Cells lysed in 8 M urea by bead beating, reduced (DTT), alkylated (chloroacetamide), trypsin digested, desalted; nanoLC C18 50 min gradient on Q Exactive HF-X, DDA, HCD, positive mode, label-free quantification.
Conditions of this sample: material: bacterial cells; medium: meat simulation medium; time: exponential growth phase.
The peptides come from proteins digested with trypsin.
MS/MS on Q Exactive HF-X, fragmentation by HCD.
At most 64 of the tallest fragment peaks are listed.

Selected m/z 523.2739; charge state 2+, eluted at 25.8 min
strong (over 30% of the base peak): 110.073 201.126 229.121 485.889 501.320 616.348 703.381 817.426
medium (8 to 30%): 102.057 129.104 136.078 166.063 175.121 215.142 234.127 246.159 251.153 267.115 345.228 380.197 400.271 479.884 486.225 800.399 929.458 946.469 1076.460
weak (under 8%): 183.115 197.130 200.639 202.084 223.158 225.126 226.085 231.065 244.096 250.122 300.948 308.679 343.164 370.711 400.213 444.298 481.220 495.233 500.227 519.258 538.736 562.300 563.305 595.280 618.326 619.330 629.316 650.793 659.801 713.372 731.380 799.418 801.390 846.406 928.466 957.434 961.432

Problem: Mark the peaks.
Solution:
y1 175.121
y2 246.159
y3 345.228
y4 444.298
y5 501.320
y6 616.348
y6^2 308.679
y7 703.381
y8 817.426
y9 946.469
b2 229.121
b3 343.164
y8-18 799.418
y8-17 800.399
y8-18^2 400.213
y9-18 928.466
a2 201.126
internal-NS 202.084
internal-EN-18 226.085
internal-EN 244.096
imm. E 102.057

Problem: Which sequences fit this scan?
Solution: VENSDGVVAR
Certainty: 0.99

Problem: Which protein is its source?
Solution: Hydrolase (KII88_03150, A0AB35FYV6, Leuconostoc gelidum), residues 72 to 81; it is shared, with other genes numbering 2.

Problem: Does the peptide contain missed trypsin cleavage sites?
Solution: None present.

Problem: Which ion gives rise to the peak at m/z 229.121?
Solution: The m/z 229.121 peak is b2, meaning the first 2 residues (VE), charge 1+.

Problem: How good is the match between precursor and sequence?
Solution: By calculation the m/z is 523.2673, which means an error of +12.7 ppm.